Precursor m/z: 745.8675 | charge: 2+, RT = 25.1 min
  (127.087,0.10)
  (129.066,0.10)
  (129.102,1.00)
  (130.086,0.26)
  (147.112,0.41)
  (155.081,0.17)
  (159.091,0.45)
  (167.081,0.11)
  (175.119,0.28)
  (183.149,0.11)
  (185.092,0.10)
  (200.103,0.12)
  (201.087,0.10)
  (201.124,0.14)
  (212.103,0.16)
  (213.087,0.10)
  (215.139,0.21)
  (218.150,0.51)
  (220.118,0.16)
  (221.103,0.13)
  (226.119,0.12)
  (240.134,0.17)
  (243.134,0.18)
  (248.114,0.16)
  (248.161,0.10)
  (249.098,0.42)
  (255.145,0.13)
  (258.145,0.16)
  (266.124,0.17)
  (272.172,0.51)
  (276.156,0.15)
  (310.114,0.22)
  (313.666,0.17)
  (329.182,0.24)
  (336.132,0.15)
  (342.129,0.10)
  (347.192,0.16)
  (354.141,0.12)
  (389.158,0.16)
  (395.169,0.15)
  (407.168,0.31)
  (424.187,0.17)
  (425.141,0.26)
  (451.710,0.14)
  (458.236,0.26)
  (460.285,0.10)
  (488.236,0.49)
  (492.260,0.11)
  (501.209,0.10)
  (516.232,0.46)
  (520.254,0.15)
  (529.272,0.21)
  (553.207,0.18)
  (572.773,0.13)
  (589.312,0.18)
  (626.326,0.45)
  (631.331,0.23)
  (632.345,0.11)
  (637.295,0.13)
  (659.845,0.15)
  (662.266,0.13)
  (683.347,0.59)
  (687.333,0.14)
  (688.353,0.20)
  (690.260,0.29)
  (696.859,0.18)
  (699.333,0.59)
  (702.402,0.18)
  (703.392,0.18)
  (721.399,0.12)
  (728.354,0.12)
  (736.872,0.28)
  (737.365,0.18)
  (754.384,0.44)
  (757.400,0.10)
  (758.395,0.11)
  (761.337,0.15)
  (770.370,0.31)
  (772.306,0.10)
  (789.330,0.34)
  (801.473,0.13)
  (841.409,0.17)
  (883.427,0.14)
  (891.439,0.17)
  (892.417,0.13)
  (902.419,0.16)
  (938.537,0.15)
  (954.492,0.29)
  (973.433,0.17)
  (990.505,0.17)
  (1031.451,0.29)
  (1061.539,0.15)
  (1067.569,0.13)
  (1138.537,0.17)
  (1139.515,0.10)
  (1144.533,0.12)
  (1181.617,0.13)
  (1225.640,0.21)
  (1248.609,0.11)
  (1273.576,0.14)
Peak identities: y1 +K 147.112; y2 +A 218.150; y3 +E 347.192; y5 +EL 589.312; y6 +L 702.402; y7 +V 801.473; y8 +H 938.537; y10 +DQ 1181.617; y11²⁺ +H 659.845; y12²⁺ +G 688.353; b3 +DGH 310.114; b4 +D 425.141; b5 +Q 553.207; b6 +H 690.260; b7 +V 789.330; b7²⁺ 395.169; b8 +L 902.419; b8²⁺ 451.710; b9 +E 1031.451; b9²⁺ 516.232; b10 +L 1144.533; b10²⁺ 572.773; b11 +E 1273.576; b11²⁺ 637.295; y1-H2O 129.102; y1-NH3 130.086; y2-NH3 201.124; y3-H2O 329.182; b7-NH3 772.306; a6 662.266; a7 761.337
Best candidate: DGHDQHVLELEAK 99%
Modifications: none | Elemental formula: C63H99N19O23 | Calculated mass: 1489.7161 Da | Cleavages seen: 12 of 12 | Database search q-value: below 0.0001 | Protein: CAP-Gly domain-containing linker protein 1 (Clip1, Q922J3) | Measured neutral mass: 1489.720 Da | Residues the ladder does not order: none

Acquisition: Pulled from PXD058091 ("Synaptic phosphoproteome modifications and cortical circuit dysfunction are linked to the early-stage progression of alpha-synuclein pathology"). The sample was obtained from Mus musculus. Enzymatic digestion was performed using trypsin. Note that the data were acquired on Orbitrap Fusion Lumos with HCD fragmentation.